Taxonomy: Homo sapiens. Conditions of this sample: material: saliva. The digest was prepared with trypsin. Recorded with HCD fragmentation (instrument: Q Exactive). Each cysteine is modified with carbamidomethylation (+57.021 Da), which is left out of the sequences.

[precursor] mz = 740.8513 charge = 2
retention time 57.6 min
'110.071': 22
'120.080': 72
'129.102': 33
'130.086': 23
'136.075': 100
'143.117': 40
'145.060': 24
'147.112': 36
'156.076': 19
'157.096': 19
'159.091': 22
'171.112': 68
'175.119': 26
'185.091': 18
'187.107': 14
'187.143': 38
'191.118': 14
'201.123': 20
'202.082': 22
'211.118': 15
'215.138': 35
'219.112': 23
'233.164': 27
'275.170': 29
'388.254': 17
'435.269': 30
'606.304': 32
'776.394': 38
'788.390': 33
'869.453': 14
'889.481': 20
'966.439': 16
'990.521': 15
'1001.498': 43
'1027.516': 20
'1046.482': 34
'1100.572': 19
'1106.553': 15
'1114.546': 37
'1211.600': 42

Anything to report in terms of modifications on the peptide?
No reportable modification.

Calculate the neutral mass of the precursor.
From (m/z − 1.00728) × 2 we get 1479.688 Da.

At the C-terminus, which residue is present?
Lysine, i.e. K.

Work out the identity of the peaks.
y_1 +K 147.11, y_3 +GA 275.17, y_4 +L 388.25, y_7 +CDL 776.39, y_8 +I 889.48, y_9 +T 990.52, b_2 +SG 145.06, b_3 +G 202.08, y_1-H2O 129.10, y_1-NH3 130.09, y_2-NH3 201.12

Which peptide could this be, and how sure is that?
SGGSSDTICDLLGAK
Assignment confidence: almost certain

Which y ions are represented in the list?
y1, y3, y4, y7, y8 and y9.

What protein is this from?
Cytosolic purine 5'-nucleotidase (NT5C2, P49902), residues 328 to 342.

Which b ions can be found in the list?
b2 and b3.

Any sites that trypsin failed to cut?
No, none.